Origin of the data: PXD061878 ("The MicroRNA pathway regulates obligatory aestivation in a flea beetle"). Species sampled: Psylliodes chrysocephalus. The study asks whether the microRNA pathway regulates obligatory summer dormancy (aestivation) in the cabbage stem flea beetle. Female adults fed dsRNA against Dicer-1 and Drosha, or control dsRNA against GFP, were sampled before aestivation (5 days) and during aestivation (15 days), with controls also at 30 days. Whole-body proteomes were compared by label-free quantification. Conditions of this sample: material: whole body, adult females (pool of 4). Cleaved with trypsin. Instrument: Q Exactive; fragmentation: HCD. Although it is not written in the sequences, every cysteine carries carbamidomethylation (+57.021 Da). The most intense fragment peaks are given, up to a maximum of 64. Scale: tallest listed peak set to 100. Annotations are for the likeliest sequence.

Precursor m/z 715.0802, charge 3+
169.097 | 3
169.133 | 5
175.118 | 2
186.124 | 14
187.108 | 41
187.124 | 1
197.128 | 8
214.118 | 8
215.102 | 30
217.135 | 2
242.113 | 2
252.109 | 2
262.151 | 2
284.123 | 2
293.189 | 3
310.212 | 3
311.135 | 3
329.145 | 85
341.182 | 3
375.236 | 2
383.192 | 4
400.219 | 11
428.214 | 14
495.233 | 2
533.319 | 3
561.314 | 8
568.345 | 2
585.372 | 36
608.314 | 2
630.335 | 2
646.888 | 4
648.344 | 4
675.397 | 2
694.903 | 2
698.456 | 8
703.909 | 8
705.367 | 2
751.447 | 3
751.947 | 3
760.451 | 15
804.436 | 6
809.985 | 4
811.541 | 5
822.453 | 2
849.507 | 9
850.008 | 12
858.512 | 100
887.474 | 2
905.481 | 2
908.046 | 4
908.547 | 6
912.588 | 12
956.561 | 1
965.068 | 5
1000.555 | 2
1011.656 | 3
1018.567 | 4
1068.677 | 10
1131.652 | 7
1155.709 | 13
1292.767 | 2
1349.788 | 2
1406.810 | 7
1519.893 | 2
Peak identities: 175.118 -> y1 +R, 262.151 -> y2 +S, 375.236 -> y3 +L, 585.372 -> y5 +PL, 293.189 -> y5++, 698.456 -> y6 +I, 811.541 -> y7 +I, 912.588 -> y8 +T, 1011.656 -> y9 +V, 1068.677 -> y10 +G, 1155.709 -> y11 +S, 1292.767 -> y12 +H, 646.888 -> y12++, 1349.788 -> y13 +G, 675.397 -> y13++, 1406.810 -> y14 +G, 703.909 -> y14++, 1519.893 -> y15 +I, 760.451 -> y15++, 809.985 -> y16++ +V, 858.512 -> y17++ +P, 908.046 -> y18++ +V, 965.068 -> y19++ +N, 215.102 -> b2 +DV, 329.145 -> b3 +N, 428.214 -> b4 +V, 568.345 -> y5-NH3, 694.903 -> y14-H2O++, 751.447 -> y15-H2O++, 849.507 -> y17-H2O++, 956.561 -> y19-NH3++, 311.135 -> b3-H2O, 187.108 -> a2, 400.219 -> a4, 169.133 -> int(VP-CO), 186.124 -> int(VN-CO), 197.128 -> int(VP), 214.118 -> int(VN), 252.109 -> int(GGH), 310.212 -> int(PVI), 561.314 -> int(PVIGGH), 751.947 -> y15-H2O++ isotope, 850.008 -> y17-H2O++ isotope, 908.547 -> y18++ isotope
Likeliest peptide: DVNVPVIGGHSGVTIIPLLSR
Confidence: almost certain, 99%
Monoisotopic mass: 2142.2161 Da
Mass error: +1.3 ppm
Bonds covered: 18 of 20
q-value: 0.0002
Protein match: Malate dehydrogenase, mitochondrial (PSYICH_LOCUS1346, A0A9P0CJV0)
Measured neutral mass: 2142.219 Da